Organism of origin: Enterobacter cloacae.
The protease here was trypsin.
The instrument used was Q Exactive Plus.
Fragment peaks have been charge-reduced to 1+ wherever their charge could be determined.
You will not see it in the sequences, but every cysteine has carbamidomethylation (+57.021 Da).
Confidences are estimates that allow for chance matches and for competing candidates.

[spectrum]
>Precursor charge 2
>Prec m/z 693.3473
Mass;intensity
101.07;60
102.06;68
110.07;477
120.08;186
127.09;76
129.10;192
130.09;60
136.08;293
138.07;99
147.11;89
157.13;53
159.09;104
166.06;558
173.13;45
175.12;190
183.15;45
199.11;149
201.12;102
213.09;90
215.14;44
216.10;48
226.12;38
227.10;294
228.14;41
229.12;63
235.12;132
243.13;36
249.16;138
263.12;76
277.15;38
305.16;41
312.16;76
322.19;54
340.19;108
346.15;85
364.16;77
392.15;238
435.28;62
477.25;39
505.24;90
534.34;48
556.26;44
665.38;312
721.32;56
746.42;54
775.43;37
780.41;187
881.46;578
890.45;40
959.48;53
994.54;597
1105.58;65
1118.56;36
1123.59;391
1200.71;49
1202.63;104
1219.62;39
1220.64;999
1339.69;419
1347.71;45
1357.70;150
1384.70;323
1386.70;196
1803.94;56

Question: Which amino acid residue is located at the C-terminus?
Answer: Arginine, symbol R.

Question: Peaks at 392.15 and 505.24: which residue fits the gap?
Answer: The distance between the peaks is 113.09, which fits the residue mass of leucine or isoleucine (L/I), 113.08.

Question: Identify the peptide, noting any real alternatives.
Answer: [Formyl]-HPELTDMVIFR
Est. probability: 90%
Alternatives: none

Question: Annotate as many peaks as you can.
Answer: 1220.64 is y10+, 994.54 is y8+, 881.46 is y7+, 166.06 is b1+, 110.07 is imm H, 1123.59 is y9+, 665.38 is y5+, 227.10 is internal-PE, 392.15 is b3+, 175.12 is y1+, 780.41 is y6+, 120.08 is imm F, 199.11 is internal-PE-CO, 235.12 is a2+, 340.19 is internal-PEL, 1202.63 is y10-H2O+, 138.07 is a1+, 505.24 is b4+, 364.16 is a3+, 263.12 is b2+, 102.06 is imm E, 1105.58 is y9-H2O+, 435.28 is y3+, 721.32 is b6+, 322.19 is y2+, 534.34 is y4+, 556.26 is internal-PELTD, 215.14 is internal-LT, 305.16 is y2-NH3+, 477.25 is a4+, 243.13 is internal-EL

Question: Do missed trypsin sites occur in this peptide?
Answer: Missed sites: 0.

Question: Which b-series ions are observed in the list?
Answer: b1, b2, b3, b4 and b6.

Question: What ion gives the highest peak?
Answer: mz=1220.64; ion=y10+; description=the last 10 residues (PELTDMVIFR), charge 1+

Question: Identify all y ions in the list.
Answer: y1, y2, y3, y4, y5, y6, y7, y8, y9 and y10.